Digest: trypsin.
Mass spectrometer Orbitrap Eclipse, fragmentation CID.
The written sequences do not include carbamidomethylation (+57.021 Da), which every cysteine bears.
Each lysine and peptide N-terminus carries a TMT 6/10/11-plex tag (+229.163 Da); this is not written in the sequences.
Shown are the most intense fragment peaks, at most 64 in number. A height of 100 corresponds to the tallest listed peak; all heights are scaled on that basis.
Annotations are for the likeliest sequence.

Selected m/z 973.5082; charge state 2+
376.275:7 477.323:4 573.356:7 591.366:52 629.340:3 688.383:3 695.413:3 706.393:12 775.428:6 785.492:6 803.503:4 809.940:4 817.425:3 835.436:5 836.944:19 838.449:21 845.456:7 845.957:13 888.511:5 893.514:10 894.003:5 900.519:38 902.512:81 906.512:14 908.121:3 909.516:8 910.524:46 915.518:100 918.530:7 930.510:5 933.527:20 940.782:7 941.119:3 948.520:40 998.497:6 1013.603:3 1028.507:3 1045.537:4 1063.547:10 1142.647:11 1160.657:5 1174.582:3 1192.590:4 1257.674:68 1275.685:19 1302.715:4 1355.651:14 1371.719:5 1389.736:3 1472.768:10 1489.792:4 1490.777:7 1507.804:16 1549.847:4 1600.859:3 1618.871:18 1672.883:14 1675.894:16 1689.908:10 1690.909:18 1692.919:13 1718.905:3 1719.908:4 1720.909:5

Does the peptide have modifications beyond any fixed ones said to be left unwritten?
Yes, list phosphorylation on S1.

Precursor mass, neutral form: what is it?
Computed: 1945.002 Da. Method: (m/z − 1.00728) × 2.

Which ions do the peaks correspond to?
376.275 is y1, 477.323 is y2, 591.366 is y3, 706.393 is y4, 835.436 is y5, 948.520 is y6, 1063.547 is y7, 1192.590 is y8, 1549.847 is y9, 775.428 is y9²⁺, 998.497 is b4, 1355.651 is b7, 573.356 is y3-H2O, 688.383 is y4-H2O, 817.425 is y5-H2O, 930.510 is y6-H2O, 1045.537 is y7-H2O, 1174.582 is y8-H2O, 785.492 is b3-H3PO4, 900.519 is b4-H3PO4, 1013.603 is b5-H3PO4, 1142.647 is b6-H3PO4, 1257.674 is b7-H3PO4, 629.340 is b7-H3PO4²⁺, 1371.719 is b8-H3PO4, 1472.768 is b9-H3PO4

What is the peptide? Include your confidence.
1. S(+79.97)KEDIEDNTK (0.99)

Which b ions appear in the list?
b4 and b7.